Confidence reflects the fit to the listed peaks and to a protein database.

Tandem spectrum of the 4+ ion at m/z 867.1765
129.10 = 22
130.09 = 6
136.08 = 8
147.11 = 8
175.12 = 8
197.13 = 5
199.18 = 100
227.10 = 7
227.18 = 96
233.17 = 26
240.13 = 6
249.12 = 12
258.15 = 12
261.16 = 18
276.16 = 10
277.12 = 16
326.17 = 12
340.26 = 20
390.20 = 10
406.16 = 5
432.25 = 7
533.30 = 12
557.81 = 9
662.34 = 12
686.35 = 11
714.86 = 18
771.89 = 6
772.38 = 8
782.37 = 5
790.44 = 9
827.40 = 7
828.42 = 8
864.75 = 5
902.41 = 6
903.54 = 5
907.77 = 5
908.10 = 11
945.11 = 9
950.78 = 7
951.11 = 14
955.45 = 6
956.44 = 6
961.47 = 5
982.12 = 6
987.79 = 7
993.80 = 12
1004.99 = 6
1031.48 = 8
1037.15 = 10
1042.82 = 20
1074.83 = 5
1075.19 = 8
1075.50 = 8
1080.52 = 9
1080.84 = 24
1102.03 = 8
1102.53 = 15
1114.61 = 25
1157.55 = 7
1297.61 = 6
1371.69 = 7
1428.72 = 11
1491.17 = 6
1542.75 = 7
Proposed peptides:
#1 IIIFEQEN(deam)FQGHSHELNGPC(cam)PNLKETGVEK 0.40
#2 IIIFEQ(deam)ENFQGHSHELNGPC(cam)PNLKETGVEK 0.25
#3 IIIFEQENFQ(deam)GHSHELNGPC(cam)PNLKETGVEK 0.20
#4 IIIFEQENFQGHSHELNGPC(cam)PNLKETGVEK picked at isotope +1 0.10
Organism: Homo sapiens
Neutral mass: 3464.677 Da
Peak assignments, assuming the first: y1 (147.11) | y2 (276.16) | y4 (432.25) | y5 (533.30) | y6 (662.34) | y7 (790.44) | y10 (1114.61) | y10++ (557.81) | y12 (1371.69) | y12++ (686.35) | y13 (1428.72) | y13++ (714.86) | y14++ (771.89) | y15++ (828.42) | y17++ (961.47) | y18++ (1004.99) | y20++ (1102.03) | y24+++ (908.10) | y25+++ (950.78) | y26+++ (993.80) | y27+++ (1042.82) | y27++++ (782.37) | y28+++ (1080.52) | b2 (227.18) | b3 (340.26) | y1-H2O (129.10) | y1-NH3 (130.09) | y2-H2O (258.15) | y21-NH3++ (1157.55) | a2 (199.18) | int(IF-CO) (233.17) | int(FE-CO) (249.12) | int(IF) (261.16) | int(FE) (277.12) | int(IFE) (390.20) | y25+++ isotope (951.11) | y28+++ isotope (1080.84) | y20++ isotope (1102.53)

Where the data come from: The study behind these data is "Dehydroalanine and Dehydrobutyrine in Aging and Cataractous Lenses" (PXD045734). Source species: Homo sapiens. Experimental condition: material: lens fiber cells; extract: urea-insoluble fraction; lens region: outer nucleus. Proteins were cut into peptides with trypsin. The peptide ions were fragmented by HCD; the mass spectrometer was Q Exactive.